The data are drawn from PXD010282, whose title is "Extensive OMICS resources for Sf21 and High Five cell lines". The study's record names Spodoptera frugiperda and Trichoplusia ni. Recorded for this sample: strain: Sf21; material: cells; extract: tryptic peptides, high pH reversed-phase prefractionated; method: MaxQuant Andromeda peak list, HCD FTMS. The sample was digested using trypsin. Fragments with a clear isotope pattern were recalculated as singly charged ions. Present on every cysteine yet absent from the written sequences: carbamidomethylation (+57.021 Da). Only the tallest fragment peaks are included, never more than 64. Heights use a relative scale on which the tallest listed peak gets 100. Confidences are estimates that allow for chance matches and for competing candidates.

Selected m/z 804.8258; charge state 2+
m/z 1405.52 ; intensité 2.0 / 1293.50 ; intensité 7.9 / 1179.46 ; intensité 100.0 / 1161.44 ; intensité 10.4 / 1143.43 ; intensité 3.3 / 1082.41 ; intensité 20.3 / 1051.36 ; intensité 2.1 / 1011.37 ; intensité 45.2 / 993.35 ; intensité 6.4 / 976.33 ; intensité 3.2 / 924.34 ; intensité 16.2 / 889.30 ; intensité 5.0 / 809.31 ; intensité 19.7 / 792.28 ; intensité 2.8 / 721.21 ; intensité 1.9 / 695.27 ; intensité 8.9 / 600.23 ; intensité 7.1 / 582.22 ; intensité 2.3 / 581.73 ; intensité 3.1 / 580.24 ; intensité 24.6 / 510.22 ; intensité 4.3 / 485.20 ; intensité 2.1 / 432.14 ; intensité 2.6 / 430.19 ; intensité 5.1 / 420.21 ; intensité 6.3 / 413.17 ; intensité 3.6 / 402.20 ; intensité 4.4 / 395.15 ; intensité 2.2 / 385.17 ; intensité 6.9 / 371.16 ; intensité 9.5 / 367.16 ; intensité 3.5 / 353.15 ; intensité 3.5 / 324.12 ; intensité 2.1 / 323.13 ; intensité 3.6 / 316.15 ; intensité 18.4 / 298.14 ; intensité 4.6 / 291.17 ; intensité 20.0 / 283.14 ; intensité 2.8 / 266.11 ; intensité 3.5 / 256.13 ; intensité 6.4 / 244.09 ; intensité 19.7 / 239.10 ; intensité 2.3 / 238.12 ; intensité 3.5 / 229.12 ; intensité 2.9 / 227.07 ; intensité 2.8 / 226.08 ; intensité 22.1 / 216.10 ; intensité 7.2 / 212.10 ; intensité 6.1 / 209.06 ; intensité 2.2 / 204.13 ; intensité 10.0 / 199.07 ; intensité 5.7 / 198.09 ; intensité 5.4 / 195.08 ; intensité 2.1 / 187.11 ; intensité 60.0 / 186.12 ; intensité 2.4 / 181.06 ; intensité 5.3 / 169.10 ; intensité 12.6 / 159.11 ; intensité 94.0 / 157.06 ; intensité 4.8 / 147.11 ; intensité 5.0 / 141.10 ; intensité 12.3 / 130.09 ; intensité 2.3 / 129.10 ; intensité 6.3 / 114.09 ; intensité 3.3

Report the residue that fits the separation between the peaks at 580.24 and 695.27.
The gap is 115.03, which matches aspartate (D), residue mass 115.03.

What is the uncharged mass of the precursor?
That works out to 1607.637 Da: (m/z − 1.00728) × 2.

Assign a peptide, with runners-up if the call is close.
SVENPASDNDCESGK
Estimated probability: 0.99

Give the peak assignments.
147.11 y1; 204.13 y2; 291.17 y3; 420.21 y4; 580.24 y5; 695.27 y6; 809.31 y7; 924.34 y8; 1011.37 y9; 1082.41 y10; 1179.46 y11; 1293.50 y12; 187.11 b2; 316.15 b3; 430.19 b4; 1405.52 b13; 129.10 y1-H2O; 130.09 y1-NH3; 186.12 y2-H2O; 402.20 y4-H2O; 792.28 y7-NH3; 993.35 y9-H2O; 1161.44 y11-H2O; 169.10 b2-H2O; 298.14 b3-H2O; 413.17 b4-NH3; 510.22 b5-NH3; 159.11 a2; 212.10 internal NP; 216.10 internal EN-CO; 226.08 internal EN-H2O; 229.12 internal VE; 238.12 internal PAS-H2O; 244.09 internal EN; 256.13 internal PAS; 283.14 internal NPA; 371.16 internal PASD; 432.14 internal SDND; 485.20 internal PASDN; 600.23 internal PASDND

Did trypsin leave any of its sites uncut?
None.

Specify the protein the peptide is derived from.
DNA topoisomerase I (LOC118273729, A0A2H1WTL6, Spodoptera frugiperda), residues 2 to 16.

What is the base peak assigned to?
Identity of m/z 1179.46: y11 - the last 11 residues (PASDNDCESGK), charge 1+.

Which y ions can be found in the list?
y1, y2, y3, y4, y5, y6, y7, y8, y9, y10, y11 and y12.